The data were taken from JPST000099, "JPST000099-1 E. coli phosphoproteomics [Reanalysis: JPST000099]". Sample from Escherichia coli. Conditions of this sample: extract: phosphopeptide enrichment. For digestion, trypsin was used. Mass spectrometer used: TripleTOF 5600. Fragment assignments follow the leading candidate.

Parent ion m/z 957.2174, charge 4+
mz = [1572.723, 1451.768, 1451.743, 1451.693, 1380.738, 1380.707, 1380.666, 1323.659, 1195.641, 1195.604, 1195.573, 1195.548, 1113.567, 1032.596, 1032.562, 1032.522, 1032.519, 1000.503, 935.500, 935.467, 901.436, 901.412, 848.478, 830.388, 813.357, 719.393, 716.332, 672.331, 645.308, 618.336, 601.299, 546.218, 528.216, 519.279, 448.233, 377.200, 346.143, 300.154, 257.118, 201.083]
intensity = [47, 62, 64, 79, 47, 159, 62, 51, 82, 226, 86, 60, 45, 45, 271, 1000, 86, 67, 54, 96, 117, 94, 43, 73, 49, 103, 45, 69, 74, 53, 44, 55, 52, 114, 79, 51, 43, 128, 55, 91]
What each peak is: 201.083 [b2]; 300.154 [b3]; 346.143 [int(VMD)]; 377.200 [y3]; 448.233 [y4]; 519.279 [y5]; 528.216 [b5-H2O]; 546.218 [b5]; 618.336 [y6]; 716.332 [b7]; 719.393 [y7]; 813.357 [b8-NH3]; 901.412 [b9]; 935.467 [y9]; 1032.519 [y10]; 1113.567 [b11]; 1195.573 [y11]; 1323.659 [y12]; 1380.666 [y13]; 1451.693 [y14]; 1572.723 [b16]
Likeliest peptide: AEVMDVANAVLDGTDAVMLSAETAAGQYPSETVAAMAR (probable, 90%)
Formula: C160H261N43O59S3; Calculated mass: 3824.7907 Da; Bonds covered: 18 of 37; Protein: Pyruvate kinase II (pykA, P21599); Residues: 299-336; Stretches of unproven order: A1-E2, M4-D5, V6-A7, N8-A9, V10-L11, D12-A16, V17-A24, S30-E31, M36-R38